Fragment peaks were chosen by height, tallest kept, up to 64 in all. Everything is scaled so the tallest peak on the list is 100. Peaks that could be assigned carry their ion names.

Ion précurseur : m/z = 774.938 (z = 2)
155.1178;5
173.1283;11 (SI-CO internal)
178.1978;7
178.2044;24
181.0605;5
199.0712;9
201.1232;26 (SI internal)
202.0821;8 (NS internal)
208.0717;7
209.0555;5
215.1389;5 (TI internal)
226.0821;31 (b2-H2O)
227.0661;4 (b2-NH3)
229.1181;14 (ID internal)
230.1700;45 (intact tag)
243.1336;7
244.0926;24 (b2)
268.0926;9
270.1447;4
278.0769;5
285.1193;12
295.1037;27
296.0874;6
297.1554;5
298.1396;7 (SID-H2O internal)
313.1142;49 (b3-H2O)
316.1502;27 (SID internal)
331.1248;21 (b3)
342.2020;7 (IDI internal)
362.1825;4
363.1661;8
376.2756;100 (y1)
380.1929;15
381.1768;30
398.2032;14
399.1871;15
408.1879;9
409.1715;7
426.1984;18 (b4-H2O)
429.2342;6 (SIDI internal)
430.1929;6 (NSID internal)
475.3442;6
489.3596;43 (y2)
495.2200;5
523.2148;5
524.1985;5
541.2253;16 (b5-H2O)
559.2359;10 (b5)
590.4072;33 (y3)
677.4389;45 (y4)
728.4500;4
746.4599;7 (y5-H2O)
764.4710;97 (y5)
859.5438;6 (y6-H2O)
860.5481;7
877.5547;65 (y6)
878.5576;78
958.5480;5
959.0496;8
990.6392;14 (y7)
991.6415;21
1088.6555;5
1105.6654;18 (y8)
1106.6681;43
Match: ENSIDILSSTIK[TMT6plex] (99%)
Molecular formula: C64[13C]4H118N15[15N]O24; Theoretical neutral mass: 1547.8609 Da; Share of listed intensity explained: 64%; Cleavages seen: 10 of 11; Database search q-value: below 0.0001; Source protein: CXXC motif containing zinc binding protein (Czib, Q8BHG2); Protein's organism: Mus musculus; Measured neutral mass: 1547.861 Da; Stretches of unproven order: E1-N2

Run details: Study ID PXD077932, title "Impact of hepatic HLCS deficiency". In terms of species, the sample is from Mus musculus. Recorded for this sample: run type: fraction series; material: liver; genotype: Hlcs floxed; time: 24 h fasted; tmt mix: eGFP-injected control and iCre-injected Hlcs liver knockout; fraction: 14. The protease used was trypsin. Measured on Orbitrap Fusion Lumos (HCD).